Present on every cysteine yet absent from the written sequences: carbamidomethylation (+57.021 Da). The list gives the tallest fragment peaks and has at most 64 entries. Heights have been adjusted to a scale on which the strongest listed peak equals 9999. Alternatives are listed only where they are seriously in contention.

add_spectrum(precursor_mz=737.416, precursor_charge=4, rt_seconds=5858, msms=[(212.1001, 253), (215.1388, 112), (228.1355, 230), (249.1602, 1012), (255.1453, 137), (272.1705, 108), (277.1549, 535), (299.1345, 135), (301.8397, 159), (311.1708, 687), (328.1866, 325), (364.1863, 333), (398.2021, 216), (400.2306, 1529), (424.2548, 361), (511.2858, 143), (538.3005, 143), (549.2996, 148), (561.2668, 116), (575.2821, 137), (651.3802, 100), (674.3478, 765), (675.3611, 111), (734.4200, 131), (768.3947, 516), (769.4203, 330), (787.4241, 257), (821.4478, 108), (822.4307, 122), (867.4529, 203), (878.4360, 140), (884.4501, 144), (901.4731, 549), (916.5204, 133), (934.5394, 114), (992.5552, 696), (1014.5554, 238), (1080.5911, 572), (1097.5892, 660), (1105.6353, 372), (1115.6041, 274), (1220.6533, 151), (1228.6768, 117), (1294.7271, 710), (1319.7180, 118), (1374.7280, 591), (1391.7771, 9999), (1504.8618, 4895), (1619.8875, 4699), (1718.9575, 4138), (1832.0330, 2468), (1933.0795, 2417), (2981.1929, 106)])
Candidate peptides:
1. IYSPNVLNLTLVDLPGLTRVPVGDQPR (confidence 99%)
Bond coverage: 17 of 26
Neutral mass: 2945.635 Da
Residues whose order the peaks leave open: I1-Y2, P4-N5, G16-R19, P21-D24, P26-R27
Interpreted peaks:
272.1705  y2
400.2306  y3
768.3947  y7
867.4529  y8
1294.7271  y12
1391.7771  y13
1504.8618  y14
1619.8875  y15
1718.9575  y16
1832.0330  y17
916.5204  y17++
1933.0795  y18
1080.5911  y20++
277.1549  b2
364.1863  b3
575.2821  b5
674.3478  b6
787.4241  b7
901.4731  b8
1014.5554  b9
1115.6041  b10
1228.6768  b11
255.1453  y2-NH3
1220.6533  y11-NH3
1374.7280  y13-NH3
769.4203  b7-H2O
884.4501  b8-NH3
1097.5892  b10-H2O
249.1602  a2
212.1001  int(PN)
215.1388  int(LT)
228.1355  int(LN)
299.1345  int(SPN)
311.1708  int(PNV)
328.1866  int(LVD)
398.2021  int(SPNV)
424.2548  int(PNVL)
538.3005  int(PNVLN)
651.3802  int(PNVLNL)

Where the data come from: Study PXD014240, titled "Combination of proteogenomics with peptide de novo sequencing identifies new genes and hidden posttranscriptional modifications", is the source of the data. Derived from Sordaria macrospora. Conditions of this sample: strain: R19027 (wild type); genotype: wild type; genome: PRJNA391581; material: mycelium; time: 7 days; medium: BMM liquid medium; method: trypsin digestion, pH 8. The proteins underwent trypsin digestion.